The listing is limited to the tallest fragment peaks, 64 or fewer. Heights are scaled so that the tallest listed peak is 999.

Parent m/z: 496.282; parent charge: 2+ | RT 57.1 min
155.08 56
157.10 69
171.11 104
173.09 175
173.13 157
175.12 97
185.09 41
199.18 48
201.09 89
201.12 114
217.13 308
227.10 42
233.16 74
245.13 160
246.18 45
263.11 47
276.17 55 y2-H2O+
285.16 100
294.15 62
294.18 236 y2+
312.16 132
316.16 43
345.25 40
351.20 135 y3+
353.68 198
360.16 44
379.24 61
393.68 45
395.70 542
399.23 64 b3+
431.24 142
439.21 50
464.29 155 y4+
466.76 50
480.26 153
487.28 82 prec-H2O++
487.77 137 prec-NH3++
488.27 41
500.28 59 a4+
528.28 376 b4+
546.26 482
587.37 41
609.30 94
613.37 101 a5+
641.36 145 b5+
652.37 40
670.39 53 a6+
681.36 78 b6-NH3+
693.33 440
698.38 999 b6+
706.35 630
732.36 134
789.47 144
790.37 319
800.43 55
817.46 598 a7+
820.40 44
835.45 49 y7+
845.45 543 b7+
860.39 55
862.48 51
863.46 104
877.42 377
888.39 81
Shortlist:
1) RLEELGFK	99%
Mods: none; Elemental formula: C45H74N12O13; Bond coverage: 6 of 7; Taxon: Aquifex aeolicus; Observed mass: 990.549 Da; Stretches of unproven order: L2-E3
Further peaks fit a co-eluting peptide: ISPFDANAR (2+), giving y1+ 175.12, b2+ 201.12, y4+ 431.24, y5+ 546.26, y6+ 693.33, y8+ 877.42

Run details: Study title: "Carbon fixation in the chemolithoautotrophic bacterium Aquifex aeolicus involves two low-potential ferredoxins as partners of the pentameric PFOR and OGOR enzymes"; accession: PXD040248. This sample is of Aquifex aeolicus origin. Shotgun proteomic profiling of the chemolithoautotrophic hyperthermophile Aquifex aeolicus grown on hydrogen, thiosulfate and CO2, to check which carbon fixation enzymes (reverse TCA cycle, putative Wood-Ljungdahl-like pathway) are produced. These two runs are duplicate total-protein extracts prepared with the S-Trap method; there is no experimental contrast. Sample conditions: strain: VF5; material: cells; medium: SME mineral medium with thiosulfate under H2/CO2; time: late exponential phase; extract: total protein extract (5% SDS), S-Trap digestion. Digestion of the proteins employed trypsin. Instrument: Q Exactive (fragmentation by HCD).